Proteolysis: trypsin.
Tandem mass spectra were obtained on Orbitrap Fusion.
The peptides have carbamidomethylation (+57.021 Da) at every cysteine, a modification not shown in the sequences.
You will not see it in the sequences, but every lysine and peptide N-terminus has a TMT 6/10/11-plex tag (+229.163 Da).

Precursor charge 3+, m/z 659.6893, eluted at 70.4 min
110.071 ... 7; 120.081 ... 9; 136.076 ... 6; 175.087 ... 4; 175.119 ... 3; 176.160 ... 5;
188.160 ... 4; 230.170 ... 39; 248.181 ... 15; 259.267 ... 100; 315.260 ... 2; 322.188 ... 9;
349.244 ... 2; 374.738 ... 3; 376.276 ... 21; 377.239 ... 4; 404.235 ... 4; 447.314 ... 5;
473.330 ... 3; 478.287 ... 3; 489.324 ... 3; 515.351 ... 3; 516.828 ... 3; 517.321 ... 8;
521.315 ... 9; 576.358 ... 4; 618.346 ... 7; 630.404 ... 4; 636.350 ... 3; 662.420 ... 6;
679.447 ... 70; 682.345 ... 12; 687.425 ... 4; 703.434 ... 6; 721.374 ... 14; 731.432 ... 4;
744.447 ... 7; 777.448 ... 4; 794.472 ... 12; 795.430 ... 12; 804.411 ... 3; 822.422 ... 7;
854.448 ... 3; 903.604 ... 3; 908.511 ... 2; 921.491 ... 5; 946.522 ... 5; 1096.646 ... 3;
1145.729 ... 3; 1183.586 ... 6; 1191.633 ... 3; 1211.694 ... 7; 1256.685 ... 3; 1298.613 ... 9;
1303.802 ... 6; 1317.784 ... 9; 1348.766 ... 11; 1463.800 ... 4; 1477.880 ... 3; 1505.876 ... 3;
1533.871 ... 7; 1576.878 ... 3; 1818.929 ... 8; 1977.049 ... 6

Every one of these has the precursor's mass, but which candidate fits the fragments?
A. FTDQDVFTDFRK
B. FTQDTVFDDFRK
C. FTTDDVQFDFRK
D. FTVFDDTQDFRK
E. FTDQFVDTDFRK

B. b and y ions that find a matching peak: 9 for A, 11 for B, 7 for C, 7 for D and 9 for E.

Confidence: 99%
Identified fragments: 376.276 y1 | 679.447 y3 | 794.472 y4 | 1256.685 y8 | 377.239 b1 | 478.287 b2 | 721.374 b4 | 822.422 b5 | 921.491 b6 | 1183.586 b8 | 1298.613 b9 | 515.351 y2-17 | 662.420 y3-17 | 777.448 y4-17 | 804.411 b5-18 | 349.244 a1 | 1977.049 prec | 120.081 imm F | 230.170 intact tag
Further peaks fit a co-eluting peptide: M(+15.99)FTGIIEETGTIESM(+15.99)KK [z=4] - 682.345 b4 | 795.430 b5 | 908.511 b6 | 1096.646 y5